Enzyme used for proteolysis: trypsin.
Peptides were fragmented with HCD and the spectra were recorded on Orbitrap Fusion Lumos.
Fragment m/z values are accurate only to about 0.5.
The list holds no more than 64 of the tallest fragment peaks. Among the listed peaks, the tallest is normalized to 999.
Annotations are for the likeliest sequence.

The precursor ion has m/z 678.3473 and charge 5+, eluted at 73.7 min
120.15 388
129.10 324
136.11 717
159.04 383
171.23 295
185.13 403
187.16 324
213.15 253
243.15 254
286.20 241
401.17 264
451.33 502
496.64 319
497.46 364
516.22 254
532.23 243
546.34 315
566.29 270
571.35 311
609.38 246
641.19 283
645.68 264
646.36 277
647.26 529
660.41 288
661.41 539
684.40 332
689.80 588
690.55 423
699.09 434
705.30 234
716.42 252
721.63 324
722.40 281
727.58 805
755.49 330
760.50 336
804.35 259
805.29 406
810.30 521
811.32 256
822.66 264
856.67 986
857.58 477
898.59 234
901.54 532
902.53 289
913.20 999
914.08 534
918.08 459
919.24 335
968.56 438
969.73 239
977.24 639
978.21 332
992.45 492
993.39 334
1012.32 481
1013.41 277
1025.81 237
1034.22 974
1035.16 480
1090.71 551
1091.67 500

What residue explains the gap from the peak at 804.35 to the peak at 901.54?
The step is 97.19; proline (P) has residue mass 97.05 and matches it.

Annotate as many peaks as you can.
129.10 y1-H2O, 136.11 Imm-Y, 532.23 b5, 609.38 y16(3+), 647.26 b6, 699.09 y12(2+), 705.30 y6, 727.58 y19(3+), 804.35 y7, 810.30 b7, 811.32 b7 M+1, 822.66 y22(3+), 856.67 y15(2+), 901.54 y8, 902.53 y8 M+1, 913.20 y16(2+), 977.24 y17(2+), 1034.22 y18(2+), 1090.71 y19(2+)

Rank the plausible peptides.
MPCAEDYLSVVLNQLCVLHEKTPVSDRVTK
Certainty: almost certain, 99%

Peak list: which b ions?
b5, b6 and b7.